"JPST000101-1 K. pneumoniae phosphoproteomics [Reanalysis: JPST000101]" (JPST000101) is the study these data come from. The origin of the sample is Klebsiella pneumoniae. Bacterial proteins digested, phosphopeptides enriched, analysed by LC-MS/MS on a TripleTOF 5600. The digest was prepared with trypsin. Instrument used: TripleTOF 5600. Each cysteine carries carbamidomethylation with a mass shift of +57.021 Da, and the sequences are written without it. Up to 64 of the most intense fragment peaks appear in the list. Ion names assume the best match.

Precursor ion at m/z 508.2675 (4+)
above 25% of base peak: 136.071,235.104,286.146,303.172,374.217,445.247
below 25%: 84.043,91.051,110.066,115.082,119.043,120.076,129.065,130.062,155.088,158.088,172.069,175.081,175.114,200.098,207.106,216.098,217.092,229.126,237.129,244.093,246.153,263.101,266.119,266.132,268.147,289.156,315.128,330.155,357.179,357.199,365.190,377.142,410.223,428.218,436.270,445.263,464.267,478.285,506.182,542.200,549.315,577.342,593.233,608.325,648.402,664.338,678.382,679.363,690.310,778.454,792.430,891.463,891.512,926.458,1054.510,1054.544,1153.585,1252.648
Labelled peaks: imm. E-H2O = 84.043, y_2-NH3 = 229.126, a_2 = 235.104, y_2 = 246.153, b_2 = 263.101, y_3-NH3 = 286.146, y_3 = 303.172, int. NEA = 315.128, y_4 = 374.217, b_3 = 377.142, y_5-NH3 = 428.218, y_5 = 445.247, b_4 = 506.182, y_6 = 608.325, y_7 = 679.363, b_6 = 690.310, b_9 = 1054.510, b_10 = 1153.585, b_11 = 1252.648
Ranked matches:
1) DFNEALVHQVVVAYAAGAR (confidence 99%)
Modifications: none | Elemental formula: C91H140N26O27 | Intensity explained: 42% | Species: Klebsiella pneumoniae | Stretches of unproven order: D1-F2, A5-L6, V7-Q9, A18-R19